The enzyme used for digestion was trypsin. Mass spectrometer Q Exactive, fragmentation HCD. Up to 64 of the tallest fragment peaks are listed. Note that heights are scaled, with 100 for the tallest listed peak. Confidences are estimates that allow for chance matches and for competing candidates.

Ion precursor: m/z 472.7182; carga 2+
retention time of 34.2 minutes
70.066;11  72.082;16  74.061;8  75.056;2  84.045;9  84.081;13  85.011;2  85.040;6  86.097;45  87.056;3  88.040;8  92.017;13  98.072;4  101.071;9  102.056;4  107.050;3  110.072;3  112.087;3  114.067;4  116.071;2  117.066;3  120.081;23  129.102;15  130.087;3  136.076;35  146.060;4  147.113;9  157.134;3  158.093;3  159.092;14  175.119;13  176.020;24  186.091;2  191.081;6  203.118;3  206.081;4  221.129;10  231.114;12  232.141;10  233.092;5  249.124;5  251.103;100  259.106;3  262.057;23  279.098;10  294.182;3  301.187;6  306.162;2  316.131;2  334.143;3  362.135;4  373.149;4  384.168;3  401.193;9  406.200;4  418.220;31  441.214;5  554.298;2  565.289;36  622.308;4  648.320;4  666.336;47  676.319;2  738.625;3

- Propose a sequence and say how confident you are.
  DYTFWGR
Probability correct: 99%

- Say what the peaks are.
  y1 at 175.119 | y2 at 232.141 | y3 at 418.220 | y4 at 565.289 | y5 at 666.336 | b2 at 279.098 | y1-NH3 at 158.093 | y3-NH3 at 401.193 | y5-H2O at 648.320 | y6-H2O 2+ at 406.200 | b3-H2O at 362.135 | a1 at 88.040 | a2 at 251.103 | internal TF-CO at 221.129 | internal TF-H2O at 231.114 | internal TF at 249.124 | imm T at 74.061 | imm R-NH3 at 112.087 | imm F at 120.081 | imm Y at 136.076 | imm W at 159.092